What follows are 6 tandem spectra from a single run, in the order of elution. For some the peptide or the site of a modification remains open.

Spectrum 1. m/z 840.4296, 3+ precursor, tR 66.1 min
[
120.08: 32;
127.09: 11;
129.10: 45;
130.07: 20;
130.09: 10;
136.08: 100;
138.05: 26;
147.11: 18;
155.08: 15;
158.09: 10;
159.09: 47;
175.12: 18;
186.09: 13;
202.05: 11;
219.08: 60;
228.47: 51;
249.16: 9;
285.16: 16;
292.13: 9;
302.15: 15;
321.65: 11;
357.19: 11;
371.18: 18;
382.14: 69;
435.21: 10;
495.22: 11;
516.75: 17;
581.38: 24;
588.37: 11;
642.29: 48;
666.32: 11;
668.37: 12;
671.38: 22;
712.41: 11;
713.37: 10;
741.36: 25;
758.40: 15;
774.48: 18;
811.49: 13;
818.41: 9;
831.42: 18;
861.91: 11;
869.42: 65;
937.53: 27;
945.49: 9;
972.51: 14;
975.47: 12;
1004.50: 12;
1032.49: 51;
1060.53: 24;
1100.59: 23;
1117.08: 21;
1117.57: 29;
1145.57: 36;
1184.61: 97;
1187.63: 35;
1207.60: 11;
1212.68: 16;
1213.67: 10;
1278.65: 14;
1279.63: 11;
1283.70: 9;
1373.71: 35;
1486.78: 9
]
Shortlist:
- REAGNNVQYIWSYYSVAELKK selected as M+1, 99%
Peak assignments:
[
120.08: 32 (unknown);
127.09: 11 (unknown);
129.10: 45 (y1-H2O);
130.07: 20 (unknown);
130.09: 10 (y1-NH3);
136.08: 100 (imm Y);
138.05: 26 (unknown);
147.11: 18 (y1);
155.08: 15 (unknown);
158.09: 10 (unknown);
159.09: 47 (imm W);
175.12: 18 (unknown);
186.09: 13 (unknown);
202.05: 11 (unknown);
219.08: 60 (unknown);
228.47: 51 (unknown);
249.16: 9 (unknown);
285.16: 16 (unknown);
292.13: 9 (QY internal);
302.15: 15 (unknown);
321.65: 11 (b6++);
357.19: 11 (b3);
371.18: 18 (b7++);
382.14: 69 (unknown);
435.21: 10 (b8++);
495.22: 11 (unknown);
516.75: 17 (b9++);
581.38: 24 (unknown);
588.37: 11 (y5);
642.29: 48 (b6);
666.32: 11 (b11++);
668.37: 12 (unknown);
671.38: 22 (unknown);
712.41: 11 (unknown);
713.37: 10 (a7);
741.36: 25 (b7);
758.40: 15 (unknown);
774.48: 18 (y7);
811.49: 13 (unknown);
818.41: 9 (unknown);
831.42: 18 (unknown);
861.91: 11 (unknown);
869.42: 65 (b8);
937.53: 27 (y8);
945.49: 9 (unknown);
972.51: 14 (unknown);
975.47: 12 (unknown);
1004.50: 12 (unknown);
1032.49: 51 (b9);
1060.53: 24 (unknown);
1100.59: 23 (y9);
1117.08: 21 (unknown);
1117.57: 29 (a10);
1145.57: 36 (b10);
1184.61: 97 (unknown);
1187.63: 35 (y10);
1207.60: 11 (unknown);
1212.68: 16 (unknown);
1213.67: 10 (unknown);
1278.65: 14 (unknown);
1279.63: 11 (unknown);
1283.70: 9 (unknown);
1373.71: 35 (y11);
1486.78: 9 (y12)
]

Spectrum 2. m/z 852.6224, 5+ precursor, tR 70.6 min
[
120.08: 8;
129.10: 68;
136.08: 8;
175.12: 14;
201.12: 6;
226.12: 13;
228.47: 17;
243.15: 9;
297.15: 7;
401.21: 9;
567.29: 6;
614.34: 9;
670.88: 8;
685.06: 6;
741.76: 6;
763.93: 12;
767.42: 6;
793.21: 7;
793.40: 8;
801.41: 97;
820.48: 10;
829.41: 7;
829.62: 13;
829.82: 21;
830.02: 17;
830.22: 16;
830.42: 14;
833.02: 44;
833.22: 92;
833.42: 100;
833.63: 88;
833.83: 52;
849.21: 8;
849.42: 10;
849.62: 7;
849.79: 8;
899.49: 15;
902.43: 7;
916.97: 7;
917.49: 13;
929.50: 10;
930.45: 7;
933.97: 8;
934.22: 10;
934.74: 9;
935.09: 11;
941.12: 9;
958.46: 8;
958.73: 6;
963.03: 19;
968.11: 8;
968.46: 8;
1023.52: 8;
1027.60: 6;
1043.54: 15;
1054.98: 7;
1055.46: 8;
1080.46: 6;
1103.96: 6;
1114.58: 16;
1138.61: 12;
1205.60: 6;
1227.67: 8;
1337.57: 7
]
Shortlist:
- LSTQHEES[Phospho]ADEQKGSEAEGLKGDIISVIIANKPEASLER, 75%
Peak assignments:
[
120.08: 8 (unknown);
129.10: 68 (unknown);
136.08: 8 (unknown);
175.12: 14 (y1);
201.12: 6 (b2);
226.12: 13 (unknown);
228.47: 17 (unknown);
243.15: 9 (unknown);
297.15: 7 (unknown);
401.21: 9 (y7++);
567.29: 6 (b5);
614.34: 9 (y11++);
670.88: 8 (y12++);
685.06: 6 (y19+++);
741.76: 6 (y21+++);
763.93: 12 (y14++);
767.42: 6 (unknown);
793.21: 7 (unknown);
793.40: 8 (unknown);
801.41: 97 (y7);
820.48: 10 (y15++);
829.41: 7 (unknown);
829.62: 13 (unknown);
829.82: 21 (unknown);
830.02: 17 (unknown);
830.22: 16 (unknown);
830.42: 14 (unknown);
833.02: 44 (parent-H3PO4^5);
833.22: 92 (parent-H3PO4^5 M+1);
833.42: 100 (parent-H3PO4^5 M+2);
833.63: 88 (parent-H3PO4^5 M+3);
833.83: 52 (unknown);
849.21: 8 (parent-NH3^5);
849.42: 10 (parent-NH3^5 M+1);
849.62: 7 (parent-NH3^5 M+2);
849.79: 8 (unknown);
899.49: 15 (y26+++);
902.43: 7 (unknown);
916.97: 7 (unknown);
917.49: 13 (unknown);
929.50: 10 (y8);
930.45: 7 (unknown);
933.97: 8 (unknown);
934.22: 10 (unknown);
934.74: 9 (unknown);
935.09: 11 (unknown);
941.12: 9 (unknown);
958.46: 8 (unknown);
958.73: 6 (unknown);
963.03: 19 (y18++);
968.11: 8 (unknown);
968.46: 8 (unknown);
1023.52: 8 (unknown);
1027.60: 6 (unknown);
1043.54: 15 (y9);
1054.98: 7 (b20-H3PO4++);
1055.46: 8 (unknown);
1080.46: 6 (b10-H3PO4);
1103.96: 6 (b20++);
1114.58: 16 (y10);
1138.61: 12 (unknown);
1205.60: 6 (unknown);
1227.67: 8 (y11);
1337.57: 7 (b12-H3PO4)
]

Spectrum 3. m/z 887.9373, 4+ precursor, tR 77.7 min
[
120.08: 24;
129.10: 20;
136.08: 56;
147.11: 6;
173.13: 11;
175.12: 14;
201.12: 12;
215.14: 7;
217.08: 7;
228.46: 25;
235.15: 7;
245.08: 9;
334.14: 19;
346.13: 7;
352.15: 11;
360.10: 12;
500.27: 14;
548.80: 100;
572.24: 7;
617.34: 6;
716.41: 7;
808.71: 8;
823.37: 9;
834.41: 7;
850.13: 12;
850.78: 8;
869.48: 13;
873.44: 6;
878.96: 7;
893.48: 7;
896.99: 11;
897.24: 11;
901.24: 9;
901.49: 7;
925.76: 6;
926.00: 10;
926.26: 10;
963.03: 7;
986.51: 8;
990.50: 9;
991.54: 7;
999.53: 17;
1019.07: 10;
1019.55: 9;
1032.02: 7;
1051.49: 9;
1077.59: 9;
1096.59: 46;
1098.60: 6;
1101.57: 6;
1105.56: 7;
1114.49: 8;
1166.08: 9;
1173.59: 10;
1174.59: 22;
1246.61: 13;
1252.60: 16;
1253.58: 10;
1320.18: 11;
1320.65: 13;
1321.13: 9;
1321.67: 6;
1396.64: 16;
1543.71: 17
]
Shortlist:
- TSYVDETLFGSPAGTRPTPPDFDPPWVEKANR selected as M+1, 90%
Peak assignments:
[
120.08: 24 (imm F);
129.10: 20 (unknown);
136.08: 56 (imm Y);
147.11: 6 (unknown);
173.13: 11 (unknown);
175.12: 14 (y1);
201.12: 12 (unknown);
215.14: 7 (TL internal);
217.08: 7 (DE-CO internal);
228.46: 25 (unknown);
235.15: 7 (unknown);
245.08: 9 (DE internal);
334.14: 19 (b3-H2O);
346.13: 7 (DET internal);
352.15: 11 (b3);
360.10: 12 (unknown);
500.27: 14 (y8++);
548.80: 100 (y9++);
572.24: 7 (unknown);
617.34: 6 (y5);
716.41: 7 (y6);
808.71: 8 (unknown);
823.37: 9 (unknown);
834.41: 7 (y14++);
850.13: 12 (unknown);
850.78: 8 (unknown);
869.48: 13 (unknown);
873.44: 6 (unknown);
878.96: 7 (unknown);
893.48: 7 (unknown);
896.99: 11 (unknown);
897.24: 11 (unknown);
901.24: 9 (unknown);
901.49: 7 (unknown);
925.76: 6 (unknown);
926.00: 10 (unknown);
926.26: 10 (unknown);
963.03: 7 (unknown);
986.51: 8 (unknown);
990.50: 9 (unknown);
991.54: 7 (unknown);
999.53: 17 (y8);
1019.07: 10 (unknown);
1019.55: 9 (unknown);
1032.02: 7 (unknown);
1051.49: 9 (unknown);
1077.59: 9 (unknown);
1096.59: 46 (y9);
1098.60: 6 (unknown);
1101.57: 6 (unknown);
1105.56: 7 (unknown);
1114.49: 8 (unknown);
1166.08: 9 (y21-NH3++);
1173.59: 10 (unknown);
1174.59: 22 (y21++);
1246.61: 13 (y23++);
1252.60: 16 (unknown);
1253.58: 10 (unknown);
1320.18: 11 (unknown);
1320.65: 13 (unknown);
1321.13: 9 (unknown);
1321.67: 6 (unknown);
1396.64: 16 (unknown);
1543.71: 17 (unknown)
]

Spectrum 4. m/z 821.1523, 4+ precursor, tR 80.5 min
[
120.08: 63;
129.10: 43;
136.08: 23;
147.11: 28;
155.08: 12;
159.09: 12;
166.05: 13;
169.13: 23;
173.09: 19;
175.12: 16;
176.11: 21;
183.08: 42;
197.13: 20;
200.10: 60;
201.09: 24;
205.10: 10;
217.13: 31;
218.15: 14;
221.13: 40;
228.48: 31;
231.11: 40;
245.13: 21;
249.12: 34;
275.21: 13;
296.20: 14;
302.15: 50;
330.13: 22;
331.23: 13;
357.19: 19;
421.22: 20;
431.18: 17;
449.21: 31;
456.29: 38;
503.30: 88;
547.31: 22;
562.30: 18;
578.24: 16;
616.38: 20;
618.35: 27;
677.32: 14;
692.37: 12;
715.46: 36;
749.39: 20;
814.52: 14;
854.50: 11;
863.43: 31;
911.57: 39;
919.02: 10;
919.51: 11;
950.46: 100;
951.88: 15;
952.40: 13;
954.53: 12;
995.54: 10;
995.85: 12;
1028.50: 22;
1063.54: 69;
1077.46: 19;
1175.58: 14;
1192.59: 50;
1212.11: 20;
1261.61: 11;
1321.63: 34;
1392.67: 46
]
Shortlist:
- AQPFGFIDS[Phospho]DTDAEEERIPATPVVIPMKK, 65%
- AQPFGFIDSDT[Phospho]DAEEERIPATPVVIPMKK, 20%
These differ only in where the modification sits.
Peak assignments, assuming the first:
[
120.08: 63 (imm F);
129.10: 43 (y1-H2O);
136.08: 23 (unknown);
147.11: 28 (y1);
155.08: 12 (unknown);
159.09: 12 (unknown);
166.05: 13 (unknown);
169.13: 23 (unknown);
173.09: 19 (unknown);
175.12: 16 (unknown);
176.11: 21 (unknown);
183.08: 42 (b2-NH3);
197.13: 20 (unknown);
200.10: 60 (b2);
201.09: 24 (unknown);
205.10: 10 (unknown);
217.13: 31 (unknown);
218.15: 14 (unknown);
221.13: 40 (unknown);
228.48: 31 (unknown);
231.11: 40 (unknown);
245.13: 21 (unknown);
249.12: 34 (unknown);
275.21: 13 (y2);
296.20: 14 (PVV internal);
302.15: 50 (PFG internal);
330.13: 22 (AEE internal);
331.23: 13 (unknown);
357.19: 19 (PMK internal);
421.22: 20 (unknown);
431.18: 17 (unknown);
449.21: 31 (unknown);
456.29: 38 (y8++);
503.30: 88 (y4);
547.31: 22 (unknown);
562.30: 18 (PFGFI internal);
578.24: 16 (unknown);
616.38: 20 (y5);
618.35: 27 (unknown);
677.32: 14 (unknown);
692.37: 12 (unknown);
715.46: 36 (y6);
749.39: 20 (unknown);
814.52: 14 (y7);
854.50: 11 (y15++);
863.43: 31 (unknown);
911.57: 39 (y8);
919.02: 10 (y16++);
919.51: 11 (unknown);
950.46: 100 (unknown);
951.88: 15 (unknown);
952.40: 13 (unknown);
954.53: 12 (y17++);
995.54: 10 (unknown);
995.85: 12 (unknown);
1028.50: 22 (unknown);
1063.54: 69 (unknown);
1077.46: 19 (unknown);
1175.58: 14 (unknown);
1192.59: 50 (unknown);
1212.11: 20 (y22-H3PO4++);
1261.61: 11 (unknown);
1321.63: 34 (unknown);
1392.67: 46 (unknown)
]

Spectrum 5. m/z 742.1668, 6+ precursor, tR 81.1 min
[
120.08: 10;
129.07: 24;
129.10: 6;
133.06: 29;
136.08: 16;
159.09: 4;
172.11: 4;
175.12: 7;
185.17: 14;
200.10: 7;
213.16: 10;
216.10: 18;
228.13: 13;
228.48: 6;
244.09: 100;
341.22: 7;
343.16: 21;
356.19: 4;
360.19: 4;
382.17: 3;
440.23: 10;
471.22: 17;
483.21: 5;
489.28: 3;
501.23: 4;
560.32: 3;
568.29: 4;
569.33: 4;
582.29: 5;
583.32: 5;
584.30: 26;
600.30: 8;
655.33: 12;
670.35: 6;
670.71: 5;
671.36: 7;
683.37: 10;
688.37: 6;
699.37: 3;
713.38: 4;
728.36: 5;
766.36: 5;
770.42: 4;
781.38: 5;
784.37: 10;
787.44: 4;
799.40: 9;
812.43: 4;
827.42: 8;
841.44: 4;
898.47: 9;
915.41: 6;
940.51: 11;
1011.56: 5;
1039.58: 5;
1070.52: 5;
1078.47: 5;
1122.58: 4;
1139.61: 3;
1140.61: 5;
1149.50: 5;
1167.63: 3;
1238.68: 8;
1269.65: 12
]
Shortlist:
- AN[Deamidated]CAQNPNCNIMIFHPTKEEFNDFDKYIAYMESQGAHR, 15%
- ANCAQNPNCN[Deamidated]IMIFHPTKEEFNDFDKYIAYMESQGAHR, 10%
- ANCAQN[Deamidated]PNCNIMIFHPTKEEFNDFDKYIAYMESQGAHR, 10%
- ANCAQNPN[Deamidated]CNIMIFHPTKEEFNDFDKYIAYMESQGAHR, 10%
Peak assignments, assuming the first:
[
120.08: 10 (imm F);
129.07: 24 (unknown);
129.10: 6 (unknown);
133.06: 29 (unknown);
136.08: 16 (imm Y);
159.09: 4 (unknown);
172.11: 4 (unknown);
175.12: 7 (y1);
185.17: 14 (unknown);
200.10: 7 (unknown);
213.16: 10 (unknown);
216.10: 18 (unknown);
228.13: 13 (unknown);
228.48: 6 (unknown);
244.09: 100 (unknown);
341.22: 7 (unknown);
343.16: 21 (unknown);
356.19: 4 (unknown);
360.19: 4 (unknown);
382.17: 3 (unknown);
440.23: 10 (y4);
471.22: 17 (unknown);
483.21: 5 (unknown);
489.28: 3 (unknown);
501.23: 4 (unknown);
560.32: 3 (unknown);
568.29: 4 (y5);
569.33: 4 (unknown);
582.29: 5 (unknown);
583.32: 5 (unknown);
584.30: 26 (unknown);
600.30: 8 (unknown);
655.33: 12 (y6);
670.35: 6 (unknown);
670.71: 5 (unknown);
671.36: 7 (unknown);
683.37: 10 (unknown);
688.37: 6 (unknown);
699.37: 3 (unknown);
713.38: 4 (unknown);
728.36: 5 (unknown);
766.36: 5 (y7-H2O);
770.42: 4 (unknown);
781.38: 5 (unknown);
784.37: 10 (y7);
787.44: 4 (unknown);
799.40: 9 (unknown);
812.43: 4 (unknown);
827.42: 8 (unknown);
841.44: 4 (unknown);
898.47: 9 (unknown);
915.41: 6 (y8);
940.51: 11 (unknown);
1011.56: 5 (unknown);
1039.58: 5 (unknown);
1070.52: 5 (unknown);
1078.47: 5 (y9);
1122.58: 4 (unknown);
1139.61: 3 (unknown);
1140.61: 5 (unknown);
1149.50: 5 (y10);
1167.63: 3 (unknown);
1238.68: 8 (unknown);
1269.65: 12 (unknown)
]

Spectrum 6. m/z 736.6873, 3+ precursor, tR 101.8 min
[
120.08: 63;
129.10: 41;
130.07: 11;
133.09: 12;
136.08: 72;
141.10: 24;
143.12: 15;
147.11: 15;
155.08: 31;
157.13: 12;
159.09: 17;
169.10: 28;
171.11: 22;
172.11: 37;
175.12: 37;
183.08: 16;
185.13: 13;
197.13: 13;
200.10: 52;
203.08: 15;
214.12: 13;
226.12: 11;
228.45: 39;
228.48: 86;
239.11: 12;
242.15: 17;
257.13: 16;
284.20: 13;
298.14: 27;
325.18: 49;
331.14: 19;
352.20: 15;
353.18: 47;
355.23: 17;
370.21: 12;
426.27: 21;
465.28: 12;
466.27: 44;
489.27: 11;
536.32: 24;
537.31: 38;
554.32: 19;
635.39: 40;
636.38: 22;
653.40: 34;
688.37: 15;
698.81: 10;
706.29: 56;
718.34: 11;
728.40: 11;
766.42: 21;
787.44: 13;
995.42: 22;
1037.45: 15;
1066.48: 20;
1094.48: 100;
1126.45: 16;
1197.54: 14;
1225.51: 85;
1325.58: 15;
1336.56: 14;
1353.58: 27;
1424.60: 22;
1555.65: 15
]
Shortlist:
- QAGLLAVMAQMGCYVP[Oxidation]AE[Dehydrated]VCR, 40%
Peak assignments:
[
120.08: 63 (unknown);
129.10: 41 (unknown);
130.07: 11 (unknown);
133.09: 12 (unknown);
136.08: 72 (imm Y);
141.10: 24 (unknown);
143.12: 15 (GL-CO internal);
147.11: 15 (unknown);
155.08: 31 (unknown);
157.13: 12 (LA-CO internal);
159.09: 17 (unknown);
169.10: 28 (unknown);
171.11: 22 (GL internal);
172.11: 37 (a2);
175.12: 37 (y1);
183.08: 16 (b2-NH3);
185.13: 13 (LA internal);
197.13: 13 (unknown);
200.10: 52 (b2);
203.08: 15 (MA internal);
214.12: 13 (unknown);
226.12: 11 (unknown);
228.45: 39 (unknown);
228.48: 86 (unknown);
239.11: 12 (b3-H2O);
242.15: 17 (AGL internal);
257.13: 16 (b3);
284.20: 13 (GLL internal);
298.14: 27 (unknown);
325.18: 49 (unknown);
331.14: 19 (MAQ internal);
352.20: 15 (b4-H2O);
353.18: 47 (b4-NH3);
355.23: 17 (AGLL internal);
370.21: 12 (b4);
426.27: 21 (unknown);
465.28: 12 (b5-H2O);
466.27: 44 (b5-NH3);
489.27: 11 (unknown);
536.32: 24 (b6-H2O);
537.31: 38 (b6-NH3);
554.32: 19 (b6);
635.39: 40 (b7-H2O);
636.38: 22 (b7-NH3);
653.40: 34 (b7);
688.37: 15 (unknown);
698.81: 10 (unknown);
706.29: 56 (unknown);
718.34: 11 (unknown);
728.40: 11 (unknown);
766.42: 21 (b8-H2O);
787.44: 13 (unknown);
995.42: 22 (unknown);
1037.45: 15 (y9);
1066.48: 20 (unknown);
1094.48: 100 (y10);
1126.45: 16 (unknown);
1197.54: 14 (unknown);
1225.51: 85 (y11);
1325.58: 15 (unknown);
1336.56: 14 (y12-NH3);
1353.58: 27 (y12);
1424.60: 22 (y13);
1555.65: 15 (y14)
]

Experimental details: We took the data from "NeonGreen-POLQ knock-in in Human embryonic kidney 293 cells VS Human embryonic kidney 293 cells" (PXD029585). Organism of origin: Homo sapiens. Conditions of this sample: strain: HEK-293T; material: nuclear extract; extract: mNeonGreen-Trap immunoprecipitation. Peptides were produced with trypsin as the protease. Fragmentation was carried out by HCD, with Orbitrap Exploris 480 as the instrument.